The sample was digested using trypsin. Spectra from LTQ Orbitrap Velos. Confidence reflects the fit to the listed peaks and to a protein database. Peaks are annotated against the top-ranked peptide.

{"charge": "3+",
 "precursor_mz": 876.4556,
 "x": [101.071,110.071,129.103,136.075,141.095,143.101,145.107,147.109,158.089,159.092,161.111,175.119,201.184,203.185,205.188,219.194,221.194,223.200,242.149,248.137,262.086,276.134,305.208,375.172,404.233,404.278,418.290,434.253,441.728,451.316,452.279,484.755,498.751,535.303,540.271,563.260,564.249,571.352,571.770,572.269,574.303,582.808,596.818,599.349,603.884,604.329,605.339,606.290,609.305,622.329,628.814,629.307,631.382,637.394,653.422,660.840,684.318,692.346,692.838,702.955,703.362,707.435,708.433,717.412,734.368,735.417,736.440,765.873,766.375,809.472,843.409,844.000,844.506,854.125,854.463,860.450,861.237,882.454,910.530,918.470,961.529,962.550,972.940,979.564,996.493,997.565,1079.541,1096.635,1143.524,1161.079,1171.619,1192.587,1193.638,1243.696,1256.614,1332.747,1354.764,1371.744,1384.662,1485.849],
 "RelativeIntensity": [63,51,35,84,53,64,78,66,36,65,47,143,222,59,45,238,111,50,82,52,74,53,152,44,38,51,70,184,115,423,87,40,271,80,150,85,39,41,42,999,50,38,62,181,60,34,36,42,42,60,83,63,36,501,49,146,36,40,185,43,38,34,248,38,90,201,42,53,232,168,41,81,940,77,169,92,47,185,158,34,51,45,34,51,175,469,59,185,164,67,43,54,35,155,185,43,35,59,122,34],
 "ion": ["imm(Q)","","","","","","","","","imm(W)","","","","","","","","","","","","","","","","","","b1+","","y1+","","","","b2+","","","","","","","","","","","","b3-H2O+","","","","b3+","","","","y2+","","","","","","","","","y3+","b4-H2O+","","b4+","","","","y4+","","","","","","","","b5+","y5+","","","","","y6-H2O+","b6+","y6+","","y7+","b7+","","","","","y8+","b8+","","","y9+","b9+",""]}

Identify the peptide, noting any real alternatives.
[iTRAQ8plex]-ETSLM[Oxidation]NM[Oxidation]LQFVSTTAWK[iTRAQ8plex]
Certainty: high

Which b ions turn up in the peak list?
b1, b2, b3, b4, b5, b6, b7, b8 and b9.